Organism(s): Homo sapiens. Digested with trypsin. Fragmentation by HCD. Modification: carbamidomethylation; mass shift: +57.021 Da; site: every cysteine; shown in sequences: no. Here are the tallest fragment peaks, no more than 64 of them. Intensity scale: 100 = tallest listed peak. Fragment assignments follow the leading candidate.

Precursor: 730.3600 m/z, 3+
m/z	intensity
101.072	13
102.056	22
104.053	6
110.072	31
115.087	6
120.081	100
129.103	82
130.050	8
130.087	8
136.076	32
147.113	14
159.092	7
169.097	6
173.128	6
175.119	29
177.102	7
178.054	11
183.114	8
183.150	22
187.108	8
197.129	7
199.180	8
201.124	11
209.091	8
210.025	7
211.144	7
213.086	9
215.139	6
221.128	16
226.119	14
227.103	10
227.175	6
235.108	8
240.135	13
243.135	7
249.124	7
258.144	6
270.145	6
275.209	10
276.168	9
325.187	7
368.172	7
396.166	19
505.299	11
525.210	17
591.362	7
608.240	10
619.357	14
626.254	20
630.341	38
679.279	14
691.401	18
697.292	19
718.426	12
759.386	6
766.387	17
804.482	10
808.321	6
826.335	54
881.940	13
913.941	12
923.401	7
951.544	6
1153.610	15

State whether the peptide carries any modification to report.
Yes; cyclisation to pyroglutamate on the N-terminus.

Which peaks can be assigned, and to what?
m/z 147.113: y1
m/z 275.209: y2
m/z 505.299: y4
m/z 691.401: y6
m/z 804.482: y7
m/z 951.544: y8
m/z 1153.610: y10
m/z 396.166: b3
m/z 525.210: b4
m/z 626.254: b5
m/z 697.292: b6
m/z 826.335: b7
m/z 923.401: b8
m/z 129.103: y1-H2O
m/z 130.087: y1-NH3
m/z 608.240: b5-H2O
m/z 679.279: b6-H2O
m/z 808.321: b7-H2O
m/z 368.172: a3
m/z 169.097: SV-H2O internal
m/z 173.128: IS-CO internal
m/z 183.114: IS-H2O internal
m/z 183.150: PI-CO internal
m/z 187.108: SV internal
m/z 201.124: IS internal
m/z 209.091: EP-H2O internal
m/z 211.144: PI internal
m/z 227.103: EP internal
m/z 240.135: EK-H2O internal
m/z 258.144: EK internal
m/z 101.072: immonium Q
m/z 102.056: immonium E
m/z 110.072: immonium H
m/z 120.081: immonium F

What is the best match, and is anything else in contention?
1) [Gln->pyro-Glu]-QFHETAEPISDFLSVTEKK (strong, 90%)